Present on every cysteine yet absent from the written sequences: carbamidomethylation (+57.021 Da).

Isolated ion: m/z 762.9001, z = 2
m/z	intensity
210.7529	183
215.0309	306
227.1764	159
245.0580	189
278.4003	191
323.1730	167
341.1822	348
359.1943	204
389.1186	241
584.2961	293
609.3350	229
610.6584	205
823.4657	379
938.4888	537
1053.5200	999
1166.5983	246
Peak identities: b4-H2O = 341.1822; b4 = 359.1943; y4 = 609.3350; y6 = 823.4657; y7 = 938.4888; y8 = 1053.5200; y9 = 1166.5983
Putative peptide: IGSTIDDTISK(lac)FR
Reliability: tentative, 40%

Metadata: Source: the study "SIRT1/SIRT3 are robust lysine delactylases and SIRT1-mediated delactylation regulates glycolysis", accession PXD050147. The biological source of the sample is Homo sapiens. Conditions of this sample: strain: HepG2; material: cells; health: hepatoblastoma; genotype: wild type; extract: lysine lactylation peptide enrichment (pan anti-Kla). Protease for the digest: trypsin. Acquisition: HCD on Q Exactive HF.